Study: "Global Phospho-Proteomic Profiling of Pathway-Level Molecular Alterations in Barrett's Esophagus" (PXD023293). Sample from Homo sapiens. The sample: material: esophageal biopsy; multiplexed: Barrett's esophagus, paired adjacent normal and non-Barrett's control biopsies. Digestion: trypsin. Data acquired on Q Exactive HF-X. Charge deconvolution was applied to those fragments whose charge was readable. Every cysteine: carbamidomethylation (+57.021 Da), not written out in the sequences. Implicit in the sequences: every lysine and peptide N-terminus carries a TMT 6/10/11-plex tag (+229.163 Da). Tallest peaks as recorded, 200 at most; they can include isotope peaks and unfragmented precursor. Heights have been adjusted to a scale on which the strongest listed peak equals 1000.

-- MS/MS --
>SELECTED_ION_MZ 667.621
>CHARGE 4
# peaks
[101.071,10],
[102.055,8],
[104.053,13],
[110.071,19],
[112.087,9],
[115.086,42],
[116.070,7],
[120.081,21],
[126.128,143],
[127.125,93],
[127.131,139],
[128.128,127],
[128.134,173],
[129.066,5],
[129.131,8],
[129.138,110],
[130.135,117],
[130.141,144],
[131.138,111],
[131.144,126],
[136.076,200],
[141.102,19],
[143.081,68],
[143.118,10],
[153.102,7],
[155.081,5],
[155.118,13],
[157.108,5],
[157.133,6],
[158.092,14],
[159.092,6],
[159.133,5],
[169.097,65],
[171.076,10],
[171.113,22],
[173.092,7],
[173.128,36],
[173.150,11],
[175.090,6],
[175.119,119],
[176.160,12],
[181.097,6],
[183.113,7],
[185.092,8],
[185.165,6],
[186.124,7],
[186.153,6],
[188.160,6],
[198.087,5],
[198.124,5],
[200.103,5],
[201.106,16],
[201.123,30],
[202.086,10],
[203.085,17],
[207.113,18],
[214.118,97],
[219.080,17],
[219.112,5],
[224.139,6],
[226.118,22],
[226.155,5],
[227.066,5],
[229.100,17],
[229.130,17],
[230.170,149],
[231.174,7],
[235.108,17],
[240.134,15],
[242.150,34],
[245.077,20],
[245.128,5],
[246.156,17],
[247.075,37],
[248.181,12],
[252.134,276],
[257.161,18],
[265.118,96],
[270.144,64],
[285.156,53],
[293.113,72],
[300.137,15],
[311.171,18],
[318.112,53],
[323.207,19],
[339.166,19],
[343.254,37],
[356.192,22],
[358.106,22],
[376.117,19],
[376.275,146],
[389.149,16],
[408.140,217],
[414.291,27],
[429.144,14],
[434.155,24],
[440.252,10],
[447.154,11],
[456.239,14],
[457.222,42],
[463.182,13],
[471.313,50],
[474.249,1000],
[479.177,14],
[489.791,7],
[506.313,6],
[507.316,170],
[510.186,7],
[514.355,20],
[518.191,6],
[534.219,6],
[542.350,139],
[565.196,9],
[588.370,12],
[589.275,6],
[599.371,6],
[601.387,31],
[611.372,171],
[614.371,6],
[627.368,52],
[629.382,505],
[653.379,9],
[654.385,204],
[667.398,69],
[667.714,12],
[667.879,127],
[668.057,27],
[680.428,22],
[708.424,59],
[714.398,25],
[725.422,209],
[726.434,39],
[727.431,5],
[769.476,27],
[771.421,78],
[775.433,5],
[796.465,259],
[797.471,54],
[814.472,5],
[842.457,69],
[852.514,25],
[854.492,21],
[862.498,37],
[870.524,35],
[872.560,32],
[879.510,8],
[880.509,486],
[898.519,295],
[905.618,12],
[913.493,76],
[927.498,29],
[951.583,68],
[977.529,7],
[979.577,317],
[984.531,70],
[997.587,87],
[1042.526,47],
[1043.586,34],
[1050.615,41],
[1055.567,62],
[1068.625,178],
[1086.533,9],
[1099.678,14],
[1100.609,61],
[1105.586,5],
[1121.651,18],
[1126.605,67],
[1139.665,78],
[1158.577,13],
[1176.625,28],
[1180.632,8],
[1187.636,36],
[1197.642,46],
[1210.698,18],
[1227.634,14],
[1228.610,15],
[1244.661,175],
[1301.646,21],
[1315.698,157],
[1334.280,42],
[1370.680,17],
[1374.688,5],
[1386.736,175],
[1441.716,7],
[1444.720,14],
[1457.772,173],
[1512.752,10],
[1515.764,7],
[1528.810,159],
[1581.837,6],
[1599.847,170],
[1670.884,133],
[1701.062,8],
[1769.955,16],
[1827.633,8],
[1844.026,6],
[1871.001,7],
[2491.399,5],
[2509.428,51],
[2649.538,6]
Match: LAGASPATVAAAAAAGSGPKDPMAR
ID confidence: 0.99
Other candidates: none found
Modifications: only the fixed ones
Calculated mass: 2666.4580 Da
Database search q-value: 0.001
Protein's organism: Homo sapiens
Measured neutral mass: 2666.455 Da
Interpreted peaks:
101.071,internal-AG-CO
104.053,M immonium
112.087,R-NH3 immonium
115.086,internal-AA-CO
126.128,tag reporter
127.125,tag reporter
127.131,tag reporter
128.128,tag reporter
128.134,tag reporter
129.066,internal-AG
129.131,tag reporter
129.138,tag reporter
130.135,tag reporter
130.141,tag reporter
131.138,tag reporter
131.144,tag reporter
141.102,internal-PA-CO
143.081,internal-AA
143.118,internal-VA-CO
155.081,internal-GP
157.108,y1-H2O
158.092,y1-NH3
169.097,internal-PA
171.113,internal-VA
173.092,internal-AT
173.128,internal-TV-CO
175.090,internal-MA-CO
175.119,y1
183.113,internal-TV-H2O
185.092,internal-SP
200.103,internal-AGA
201.106,internal-PM-CO
201.123,internal-TV
203.085,internal-MA
214.118,internal-AAA
229.100,internal-PM
229.130,y2-NH3
230.170,whole tag
231.174,whole tag 13C
242.150,internal-VAA
246.156,y2
252.134,internal-PAT-H2O
270.144,internal-PAT
285.156,internal-AAAA
300.137,internal-PMA
343.254,b1
414.291,b2
440.252,internal-PATVA
456.239,y4-H2O
457.222,y4-NH3
471.313,b3
474.249,y4
514.355,a4
542.350,b4
589.275,y5
599.371,internal-SGPK
601.387,a5
611.372,b5-H2O
627.368,internal-GPKD
629.382,b5
667.398,internal-PKDP
708.424,b6-H2O
870.524,a8
880.509,b8-H2O
898.519,b8
927.498,y18-NH3(2+)
979.577,b9-H2O
997.587,b9
1043.586,y7
1050.615,b10-H2O
1068.625,b10
1100.609,y8
1121.651,b11-H2O
1139.665,b11
1187.636,y9
1210.698,b12
1227.634,y10-NH3
1244.661,y10
1315.698,y11
1386.736,y12
1457.772,y13
1528.810,y14
1581.837,y15-H2O
1599.847,y15
1670.884,y16
1769.955,y17
1871.001,y18